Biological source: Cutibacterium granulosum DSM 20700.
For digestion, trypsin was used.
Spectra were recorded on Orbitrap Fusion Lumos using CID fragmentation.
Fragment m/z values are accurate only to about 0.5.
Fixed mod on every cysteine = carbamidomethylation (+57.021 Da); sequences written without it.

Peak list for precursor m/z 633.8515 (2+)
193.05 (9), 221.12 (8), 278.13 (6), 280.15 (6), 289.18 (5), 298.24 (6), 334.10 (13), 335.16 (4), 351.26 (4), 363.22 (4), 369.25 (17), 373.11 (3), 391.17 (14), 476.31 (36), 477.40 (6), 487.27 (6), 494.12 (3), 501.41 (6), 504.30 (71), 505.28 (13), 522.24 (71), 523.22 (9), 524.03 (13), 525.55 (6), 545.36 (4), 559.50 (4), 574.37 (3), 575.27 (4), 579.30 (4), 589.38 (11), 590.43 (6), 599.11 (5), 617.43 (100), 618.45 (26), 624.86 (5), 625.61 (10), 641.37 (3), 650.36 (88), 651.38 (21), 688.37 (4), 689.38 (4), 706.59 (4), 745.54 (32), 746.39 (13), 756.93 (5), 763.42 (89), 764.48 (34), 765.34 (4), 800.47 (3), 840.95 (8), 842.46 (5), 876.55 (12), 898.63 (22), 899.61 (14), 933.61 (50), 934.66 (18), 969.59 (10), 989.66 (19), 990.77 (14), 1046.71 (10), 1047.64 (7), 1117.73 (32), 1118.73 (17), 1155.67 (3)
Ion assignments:
y3+ +GAM: 278.13
y5+ +PF: 522.24
y6+ +K: 650.36
y7+ +L: 763.42
y8+ +L: 876.55
y9+ +G: 933.61
b3+ +GYL: 334.10
b4+ +G: 391.17
b5+ +L: 504.30
b6+ +L: 617.43
b7+ +K: 745.54
b8+ +P: 842.46
b9+ +F: 989.66
b11+ +GA: 1117.73
a2+: 193.05
a4+: 363.22
a5+: 476.31
a6+: 589.38
y2+ or b2+: 221.12
y10++ or b10++: 524.03
y10+ or b10+: 1046.71
parent-H2O++: 624.86
b5+ M+1: 505.28
y5+ M+1: 523.22
b6+ M+1: 618.45
y6+ M+1: 651.38
y7+ M+1: 764.48
y9+ M+1: 934.66
b9+ M+1: 990.77
b11+ M+1: 1118.73
Best hit: GYLGLLKPFGAM [99%]
Explained intensity: 80% | Protein match: alcohol dehydrogenase (NADP(+)) (L860_04660, A0A9X5LUL4) | Neutral mass: 1265.688 Da | Cleavage: one end was not made by the enzyme | Order taken from the database: G1-L3, G10-A11